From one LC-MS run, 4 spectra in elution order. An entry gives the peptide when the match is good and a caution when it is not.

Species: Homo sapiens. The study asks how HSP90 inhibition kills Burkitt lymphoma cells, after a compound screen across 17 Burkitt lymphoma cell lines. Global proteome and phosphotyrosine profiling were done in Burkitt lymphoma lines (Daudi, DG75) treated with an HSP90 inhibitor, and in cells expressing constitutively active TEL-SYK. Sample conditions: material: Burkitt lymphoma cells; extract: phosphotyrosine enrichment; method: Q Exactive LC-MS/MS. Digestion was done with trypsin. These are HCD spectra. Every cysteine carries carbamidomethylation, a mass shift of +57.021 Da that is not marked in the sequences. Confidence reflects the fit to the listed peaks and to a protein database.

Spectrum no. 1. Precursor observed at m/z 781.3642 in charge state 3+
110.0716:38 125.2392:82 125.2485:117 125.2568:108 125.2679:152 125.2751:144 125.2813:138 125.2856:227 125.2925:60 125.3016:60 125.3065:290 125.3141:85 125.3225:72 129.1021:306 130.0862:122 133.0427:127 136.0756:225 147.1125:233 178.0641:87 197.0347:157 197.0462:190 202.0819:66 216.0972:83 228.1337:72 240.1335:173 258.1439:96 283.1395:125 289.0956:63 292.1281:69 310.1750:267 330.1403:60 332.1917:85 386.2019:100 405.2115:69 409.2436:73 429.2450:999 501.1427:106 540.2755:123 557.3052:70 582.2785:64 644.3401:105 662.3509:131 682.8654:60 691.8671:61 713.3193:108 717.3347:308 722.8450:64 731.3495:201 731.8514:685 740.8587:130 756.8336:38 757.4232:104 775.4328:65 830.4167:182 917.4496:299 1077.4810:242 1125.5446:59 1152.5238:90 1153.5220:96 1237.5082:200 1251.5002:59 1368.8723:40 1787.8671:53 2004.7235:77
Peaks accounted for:
147.1125,y1 +K
332.1917,y3 +GQ
429.2450,y4 +P
557.3052,y5 +Q
717.3347,y6 +C
830.4167,y7 +L
917.4496,y8 +S
1077.4810,y9 +C
1237.5082,y10 +C
258.1439,b2 +EK
386.2019,b3 +Q
662.3509,b5 +YL
775.4328,b6 +I
129.1021,y1-H2O
130.0862,y1-NH3
540.2755,y5-NH3
240.1335,b2-H2O
644.3401,b5-H2O
757.4232,b6-H2O
202.0819,int(NS)
216.0972,int(SQ)
228.1337,int(IN)
283.1395,int(QPG)
289.0956,int(QC)
292.1281,int(QY)
330.1403,int(NSQ)
405.2115,int(QYL)
133.0427,imm. C(cam)
136.0756,imm. Y
Best hit: EKQYLINSQCCSLCQPGQK picked at isotope +1
Confidence in the match: 0.90
Lower-ranked matches: n/a

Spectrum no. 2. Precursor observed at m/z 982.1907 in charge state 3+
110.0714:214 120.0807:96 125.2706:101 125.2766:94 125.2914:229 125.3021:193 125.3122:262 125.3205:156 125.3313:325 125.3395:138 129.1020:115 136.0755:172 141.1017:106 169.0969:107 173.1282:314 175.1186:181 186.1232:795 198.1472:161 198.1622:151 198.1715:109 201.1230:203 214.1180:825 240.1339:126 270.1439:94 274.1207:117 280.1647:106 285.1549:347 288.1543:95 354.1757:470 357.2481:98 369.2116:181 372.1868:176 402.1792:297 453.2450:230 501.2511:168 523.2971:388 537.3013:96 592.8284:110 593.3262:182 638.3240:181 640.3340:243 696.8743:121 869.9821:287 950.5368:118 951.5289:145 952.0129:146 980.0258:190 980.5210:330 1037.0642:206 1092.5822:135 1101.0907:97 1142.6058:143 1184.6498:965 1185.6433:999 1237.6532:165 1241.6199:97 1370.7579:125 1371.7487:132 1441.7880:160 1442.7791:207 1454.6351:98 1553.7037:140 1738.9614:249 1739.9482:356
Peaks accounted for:
175.1186,y1 +R
523.2971,y4 +GYK
638.3240,y5 +N[Deamidated]
951.5289,y8 +SII
1185.6433,y10 +PH
593.3262,y10(2+)
1371.7487,y12 +SV
1442.7791,y13 +A
1739.9482,y16 +PTV
952.0129,y17(2+) +Y
980.5210,y18(2+) +G
1037.0642,y19(2+) +I
1101.0907,y20(2+) +Q
1237.6532,y22(2+) +CL
214.1180,b2 +NV
285.1549,b3 +A
372.1868,b4 +S
1092.5822,y20-NH3(2+)
354.1757,b4-H2O
453.2450,b5-H2O
186.1232,a2
173.1282,int(TV-CO)
201.1230,int(TV)
274.1207,int(CL)
369.2116,int(PTVA)
402.1792,int(CLQ)
501.2511,int(VCLQ)
110.0714,imm. H
136.0755,imm. Y
Best hit: NVASVCLQIGYPTVASVPHSIIN[Deamidated]GYKR
Confidence in the match: 0.50
Lower-ranked matches: NVASVCLQIGYPTVASVPHSIINGYKR picked at isotope +1 [0.35]

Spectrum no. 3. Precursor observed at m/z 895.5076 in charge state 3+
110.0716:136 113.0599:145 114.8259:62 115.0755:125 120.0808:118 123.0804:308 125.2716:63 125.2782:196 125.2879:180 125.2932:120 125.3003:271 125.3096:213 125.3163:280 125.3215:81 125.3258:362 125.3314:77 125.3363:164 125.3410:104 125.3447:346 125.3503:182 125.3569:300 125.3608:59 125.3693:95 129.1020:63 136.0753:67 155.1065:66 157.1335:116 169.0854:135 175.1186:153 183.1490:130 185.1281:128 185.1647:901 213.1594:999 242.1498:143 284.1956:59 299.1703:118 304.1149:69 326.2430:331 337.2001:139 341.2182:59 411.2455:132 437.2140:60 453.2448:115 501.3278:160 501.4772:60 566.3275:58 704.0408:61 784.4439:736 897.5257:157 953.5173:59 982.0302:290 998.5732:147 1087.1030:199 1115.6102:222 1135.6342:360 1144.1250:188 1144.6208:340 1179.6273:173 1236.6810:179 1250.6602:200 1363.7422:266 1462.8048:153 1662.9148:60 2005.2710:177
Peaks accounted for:
175.1186,y1 +R
411.2455,y3 +HV
784.4439,y6 +PYL
897.5257,y7 +I
998.5732,y8 +T
1135.6342,y9 +H
1250.6602,y10 +D
1363.7422,y11 +L
1462.8048,y12 +V
953.5173,y16(2+)
982.0302,y17(2+) +G
1087.1030,y19(2+) +PL
1115.6102,y20(2+) +G
1144.1250,y21(2+) +G
1179.6273,y22(2+) +A
213.1594,b2 +LV
326.2430,b3 +L
185.1647,a2
157.1335,int(LA-CO)
185.1281,int(LA)
242.1498,int(LAG)
284.1956,int(VLA)
299.1703,int(QAV)
341.2182,int(VLAG)
110.0716,imm. H
136.0753,imm. Y
1144.6208,y21(2+) 13C
Best hit: LVLAGGPLGLMQAVLDHTIPYLHVR picked at isotope +1
Confidence in the match: 0.90
Lower-ranked matches: n/a

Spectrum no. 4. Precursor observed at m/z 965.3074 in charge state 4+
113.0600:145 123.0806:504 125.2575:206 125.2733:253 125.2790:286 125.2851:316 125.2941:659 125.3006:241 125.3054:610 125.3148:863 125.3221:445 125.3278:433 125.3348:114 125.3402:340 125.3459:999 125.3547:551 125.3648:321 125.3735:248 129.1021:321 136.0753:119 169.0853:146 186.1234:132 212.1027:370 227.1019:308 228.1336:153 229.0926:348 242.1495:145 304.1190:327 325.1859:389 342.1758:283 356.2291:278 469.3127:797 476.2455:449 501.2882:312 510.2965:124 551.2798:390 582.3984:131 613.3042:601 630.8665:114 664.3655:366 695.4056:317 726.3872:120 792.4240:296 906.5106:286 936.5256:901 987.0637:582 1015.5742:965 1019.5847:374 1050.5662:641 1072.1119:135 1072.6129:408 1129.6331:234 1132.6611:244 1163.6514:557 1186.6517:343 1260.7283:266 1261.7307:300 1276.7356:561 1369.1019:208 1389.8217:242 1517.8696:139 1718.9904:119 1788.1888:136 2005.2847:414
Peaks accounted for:
476.2455,y6
613.3042,y7 +H
726.3872,y8 +L
936.5256,y10 +PL
1050.5662,y11 +N
1163.6514,y12 +L
1276.7356,y13 +L
1389.8217,y14 +L
1517.8696,y15 +Q
987.0637,y20(2+)
1015.5742,y21(2+) +G
1072.1119,y22(2+) +L
186.1234,b2 +GK
356.2291,b4 +GL
469.3127,b5 +L
695.4056,b7 +PE
906.5106,b9 +PN
1019.5847,b10 +I
510.2965,b10(2+)
1132.6611,b11 +L
1260.7283,b12 +Q
630.8665,b12(2+)
129.1021,y1-H2O
501.2882,b10-H2O(2+)
325.1859,int(PNI)
342.1758,int(LNN)
551.2798,int(PEPNI)
664.3655,int(PEPNIL)
1072.6129,y22(2+) 13C
1261.7307,b12 13C
Best hit: GKGLLPEPNILQLLNNLGPSASLQLLLNPLLHGSAGGK picked at isotope +1
Confidence in the match: 0.80
Lower-ranked matches: GKGLLPEPNILQLLNN[Deamidated]LGPSASLQLLLNPLLHGSAGGK [0.10]